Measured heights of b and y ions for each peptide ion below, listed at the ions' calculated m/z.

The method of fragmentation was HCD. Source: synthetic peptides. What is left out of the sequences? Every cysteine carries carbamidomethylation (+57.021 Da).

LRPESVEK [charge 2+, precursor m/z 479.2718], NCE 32
{147.113, 67} "y1+"
{270.192, 24} "b2+"
{276.155, 33} "y2+"
{462.256, 10} "y4+"
{496.288, 19} "b4+"
{583.320, 52} "b5+"
{682.388, 90} "b6+"
{688.351, 38} "y6+"
{811.431, 100} "b7+"

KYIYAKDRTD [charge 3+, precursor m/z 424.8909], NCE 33
{292.166, 6} "b2+"
{317.661, 10} "y5++"
{353.180, 11} "y6++"
{391.194, 57} "y3+"
{405.250, 7} "b3+"
{434.712, 44} "y7++"
{491.254, 12} "y8++"
{506.221, 100} "y4+"
{568.313, 7} "b4+"
{572.785, 18} "y9++"
{634.315, 44} "y5+"
{639.350, 4} "b5+"
{705.353, 61} "y6+"
{868.416, 69} "y7+"
{981.500, 5} "y8+"

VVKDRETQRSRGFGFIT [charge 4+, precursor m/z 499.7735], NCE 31
{120.066, 27} "y1+"
{199.144, 2} "b2+"
{233.150, 1} "y2+"
{518.943, 2} "y13+++"
{539.625, 10} "b14+++"
{557.285, 2} "y14+++"
{588.648, 100} "b15+++"
{599.983, 38} "y15+++"
{600.328, 38} "b10++"
{626.343, 49} "b16+++"
{633.006, 30} "y16+++"
{882.469, 6} "b15++"

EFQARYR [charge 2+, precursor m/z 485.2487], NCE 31
{175.119, 37} "y1+"
{277.118, 7} "b2+"
{283.164, 3} "y4++"
{338.182, 24} "y2+"
{347.193, 9} "y5++"
{405.177, 4} "b3+"
{420.727, 100} "y6++"
{494.283, 3} "y3+"
{565.320, 9} "y4+"
{632.315, 14} "b5+"
{693.379, 8} "y5+"
{795.378, 9} "b6+"